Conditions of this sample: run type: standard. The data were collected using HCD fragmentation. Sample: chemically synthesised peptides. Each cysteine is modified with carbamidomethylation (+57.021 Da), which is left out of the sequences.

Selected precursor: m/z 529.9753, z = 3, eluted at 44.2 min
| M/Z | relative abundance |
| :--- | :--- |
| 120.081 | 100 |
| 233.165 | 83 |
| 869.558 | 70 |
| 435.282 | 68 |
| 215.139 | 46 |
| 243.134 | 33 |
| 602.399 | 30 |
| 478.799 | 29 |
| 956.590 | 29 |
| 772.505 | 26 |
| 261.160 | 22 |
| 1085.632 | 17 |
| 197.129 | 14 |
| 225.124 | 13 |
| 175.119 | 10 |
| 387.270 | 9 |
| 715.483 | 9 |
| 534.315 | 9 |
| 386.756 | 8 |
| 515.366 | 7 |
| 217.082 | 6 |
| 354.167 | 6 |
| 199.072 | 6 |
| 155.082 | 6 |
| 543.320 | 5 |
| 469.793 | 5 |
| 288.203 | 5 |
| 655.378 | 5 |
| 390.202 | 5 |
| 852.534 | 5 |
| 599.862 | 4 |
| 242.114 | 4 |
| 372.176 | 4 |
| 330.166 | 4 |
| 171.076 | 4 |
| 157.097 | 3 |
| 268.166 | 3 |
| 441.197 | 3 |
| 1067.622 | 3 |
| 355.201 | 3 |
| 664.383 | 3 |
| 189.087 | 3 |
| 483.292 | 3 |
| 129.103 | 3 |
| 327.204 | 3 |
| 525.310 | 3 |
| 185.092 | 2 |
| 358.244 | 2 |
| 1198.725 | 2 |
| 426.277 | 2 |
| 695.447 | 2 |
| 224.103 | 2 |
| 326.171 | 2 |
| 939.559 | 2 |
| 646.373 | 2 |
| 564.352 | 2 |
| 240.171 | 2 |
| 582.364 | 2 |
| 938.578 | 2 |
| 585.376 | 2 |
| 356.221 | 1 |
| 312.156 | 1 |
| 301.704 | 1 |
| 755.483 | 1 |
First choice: FLELESPGLSKVLR 0.99
Mods: none | Explained intensity: 95% | Neutral mass: 1586.904 Da | Stretches of unproven order: F1-L2
Assigned peaks: 175.119 y1; 288.203 y2; 387.270 y3; 515.366 y4; 602.399 y5; 301.704 y5^2+; 715.483 y6; 358.244 y6^2+; 772.505 y7; 386.756 y7^2+; 869.558 y8; 435.282 y8^2+; 956.590 y9; 478.799 y9^2+; 1085.632 y10; 543.320 y10^2+; 1198.725 y11; 599.862 y11^2+; 664.383 y12^2+; 261.160 b2; 390.202 b3; 585.376 y5-NH3; 755.483 y7-NH3; 852.534 y8-NH3; 426.277 y8-H2O^2+; 938.578 y9-H2O; 939.559 y9-NH3; 469.793 y9-H2O^2+; 1067.622 y10-H2O; 534.315 y10-H2O^2+; 655.378 y12-H2O^2+; 233.165 a2; 155.082 PG internal; 157.097 SP-CO internal; 185.092 SP internal; 189.087 ES-CO internal; 199.072 ES-H2O internal; 215.139 LE-CO internal; 217.082 ES internal; 224.103 SPG-H2O internal; 225.124 LE-H2O internal; 242.114 SPG internal; 243.134 LE internal; 268.166 PGL internal; 312.156 LES-H2O internal; 330.166 LES internal; 354.167 ELE-H2O internal; 356.221 LEL internal; 372.176 ELE internal; 483.292 PGLSK internal; 582.364 PGLSKV internal; 120.081 immonium F